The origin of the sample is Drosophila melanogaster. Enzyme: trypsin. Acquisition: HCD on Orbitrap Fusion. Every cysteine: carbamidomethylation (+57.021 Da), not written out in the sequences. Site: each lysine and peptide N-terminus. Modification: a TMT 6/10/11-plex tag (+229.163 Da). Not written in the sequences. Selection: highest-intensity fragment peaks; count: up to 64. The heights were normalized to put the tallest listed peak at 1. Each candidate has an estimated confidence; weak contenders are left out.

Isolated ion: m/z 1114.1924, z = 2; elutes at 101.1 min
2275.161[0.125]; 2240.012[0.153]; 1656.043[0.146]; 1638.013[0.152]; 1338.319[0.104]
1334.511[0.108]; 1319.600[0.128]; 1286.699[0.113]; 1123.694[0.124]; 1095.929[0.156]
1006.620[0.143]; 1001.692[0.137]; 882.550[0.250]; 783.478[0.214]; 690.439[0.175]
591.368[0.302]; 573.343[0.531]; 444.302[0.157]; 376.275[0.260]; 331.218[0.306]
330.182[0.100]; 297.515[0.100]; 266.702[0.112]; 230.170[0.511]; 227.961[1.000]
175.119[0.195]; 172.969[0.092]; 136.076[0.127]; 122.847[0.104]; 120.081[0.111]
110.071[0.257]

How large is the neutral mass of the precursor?
The calculation (m/z − 1.00728) × 2 returns 2226.370 Da.

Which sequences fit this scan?
TLEPLVLQVTTLVNTK (confident, 99%)

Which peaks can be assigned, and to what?
573.343: b(3); 230.170: tag ion; 331.218: b(1); 591.368: y(3); 376.275: y(1); 882.550: b(6); 783.478: b(5); 690.439: y(4); 444.302: b(2); 1638.013: y(13)-NH3; 1123.694: b(8)

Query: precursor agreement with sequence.
A theoretical m/z of 1114.1875 puts the error at +4.4 ppm.

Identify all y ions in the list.
y1, y3 and y4.